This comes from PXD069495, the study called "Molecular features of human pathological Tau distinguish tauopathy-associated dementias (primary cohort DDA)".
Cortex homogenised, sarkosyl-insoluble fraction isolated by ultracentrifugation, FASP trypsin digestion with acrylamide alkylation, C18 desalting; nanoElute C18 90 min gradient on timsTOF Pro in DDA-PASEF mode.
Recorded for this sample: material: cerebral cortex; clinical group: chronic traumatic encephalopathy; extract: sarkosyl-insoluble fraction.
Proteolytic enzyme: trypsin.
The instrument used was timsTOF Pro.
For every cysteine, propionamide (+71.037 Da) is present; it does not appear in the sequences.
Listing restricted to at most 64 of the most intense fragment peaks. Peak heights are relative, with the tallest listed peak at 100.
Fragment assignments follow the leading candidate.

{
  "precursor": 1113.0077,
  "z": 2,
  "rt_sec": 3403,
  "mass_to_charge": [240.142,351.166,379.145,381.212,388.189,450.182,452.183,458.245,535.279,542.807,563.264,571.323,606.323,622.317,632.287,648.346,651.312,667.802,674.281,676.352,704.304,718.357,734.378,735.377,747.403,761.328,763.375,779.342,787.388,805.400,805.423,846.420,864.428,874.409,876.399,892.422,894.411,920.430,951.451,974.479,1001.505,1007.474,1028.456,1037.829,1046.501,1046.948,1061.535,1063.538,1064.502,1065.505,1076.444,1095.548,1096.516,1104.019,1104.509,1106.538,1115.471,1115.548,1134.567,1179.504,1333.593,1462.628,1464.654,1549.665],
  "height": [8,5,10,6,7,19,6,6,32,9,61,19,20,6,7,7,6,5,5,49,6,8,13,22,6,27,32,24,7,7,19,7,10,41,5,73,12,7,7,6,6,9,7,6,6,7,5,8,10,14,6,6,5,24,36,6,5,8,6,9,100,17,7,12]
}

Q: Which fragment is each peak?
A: 535.279 = y5, 606.323 = y6, 734.378 = y8, 805.423 = y9, 920.430 = y10, 1007.474 = y11, 1064.502 = y12, 1179.504 = y13, 1333.593 = y15, 1462.628 = y16, 1549.665 = y17, 563.264 = b5, 676.352 = b6, 763.375 = b7, 892.422 = b8, 1046.501 = b10, 874.409 = b8-H2O, 864.428 = a8, 1104.019 = precursor-H2O^2, 1104.509 = precursor-NH3^2, 379.145 = int GCF, 450.182 = int GCFA

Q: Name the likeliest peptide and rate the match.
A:
1. IGCFALSEPGN(+0.98)GSDAGAASTTAR (0.95)

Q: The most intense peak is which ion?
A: What appears at m/z 1333.593 is y15, namely the last 15 residues (PGNGSDAGAASTTAR), charge 1+.

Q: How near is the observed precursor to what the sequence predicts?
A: Since the calculated m/z is 1113.0106, the error works out to -2.6 ppm.